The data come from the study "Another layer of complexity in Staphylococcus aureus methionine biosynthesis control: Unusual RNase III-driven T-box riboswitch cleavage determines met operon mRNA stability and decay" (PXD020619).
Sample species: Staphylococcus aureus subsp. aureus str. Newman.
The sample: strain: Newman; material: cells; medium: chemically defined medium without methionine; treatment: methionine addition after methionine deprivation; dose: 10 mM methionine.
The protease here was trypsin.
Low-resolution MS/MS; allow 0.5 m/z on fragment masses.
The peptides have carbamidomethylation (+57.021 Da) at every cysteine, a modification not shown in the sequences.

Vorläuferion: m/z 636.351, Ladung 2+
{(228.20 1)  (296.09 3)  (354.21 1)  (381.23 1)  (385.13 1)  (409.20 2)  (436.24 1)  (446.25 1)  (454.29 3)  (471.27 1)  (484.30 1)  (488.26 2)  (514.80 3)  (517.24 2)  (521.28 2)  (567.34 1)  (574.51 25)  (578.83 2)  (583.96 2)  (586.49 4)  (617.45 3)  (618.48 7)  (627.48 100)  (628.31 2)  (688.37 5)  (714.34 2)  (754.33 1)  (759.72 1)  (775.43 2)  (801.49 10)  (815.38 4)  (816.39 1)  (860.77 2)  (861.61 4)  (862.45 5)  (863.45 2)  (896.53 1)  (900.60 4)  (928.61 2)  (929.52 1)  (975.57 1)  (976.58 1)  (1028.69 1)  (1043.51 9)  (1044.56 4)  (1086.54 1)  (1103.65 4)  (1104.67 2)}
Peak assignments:
454.29 b4-17
488.26 y4
514.80 y9^2
617.45 y5
627.48 precursor-18^2
688.37 y6
801.49 y7
900.60 y8
Likeliest peptide: QDKVIAEAIER - confident, 99%
Share of listed intensity explained: 54%
Protein match: Serine hydroxymethyltransferase (glyA, A6QIV7)
Protein positions: 7-17
Taxon: Staphylococcus aureus
Order not shown by the fragments: Q1-D2, A8-R11